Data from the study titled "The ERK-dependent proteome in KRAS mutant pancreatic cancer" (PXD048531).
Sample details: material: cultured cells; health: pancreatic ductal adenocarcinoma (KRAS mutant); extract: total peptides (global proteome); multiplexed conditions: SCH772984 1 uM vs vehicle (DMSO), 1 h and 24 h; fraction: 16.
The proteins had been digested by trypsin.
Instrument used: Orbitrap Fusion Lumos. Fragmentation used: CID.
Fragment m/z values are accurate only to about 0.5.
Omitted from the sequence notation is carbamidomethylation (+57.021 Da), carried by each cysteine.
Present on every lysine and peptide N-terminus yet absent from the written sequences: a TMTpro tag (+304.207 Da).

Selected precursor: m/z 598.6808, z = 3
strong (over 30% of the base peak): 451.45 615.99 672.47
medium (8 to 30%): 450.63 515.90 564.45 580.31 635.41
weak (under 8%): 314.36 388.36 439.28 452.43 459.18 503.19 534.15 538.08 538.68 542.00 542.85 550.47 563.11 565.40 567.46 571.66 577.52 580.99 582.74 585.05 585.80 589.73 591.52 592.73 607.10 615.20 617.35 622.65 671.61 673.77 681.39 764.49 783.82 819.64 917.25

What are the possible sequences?
  SFSYQLEALK | almost certain

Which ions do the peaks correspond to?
[(672.47, "b9²⁺"), (615.99, "b8²⁺"), (451.45, "y1"), (580.31, "b7²⁺"), (564.45, "y2"), (450.63, "b5-H2O²⁺ or b5-NH3²⁺"), (635.41, "y3"), (515.90, "b6²⁺"), (452.43, "y1 isotope"), (592.73, "p-H2O³⁺"), (459.18, "b5²⁺"), (565.40, "y2 isotope")]

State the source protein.
Ubiquitin carboxyl-terminal hydrolase 36 (USP36, Q9P275), residues 48 to 57.

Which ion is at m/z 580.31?
m/z 580.31 corresponds to b7²⁺, i.e. the first 7 residues (SFSYQLE), charge 2+.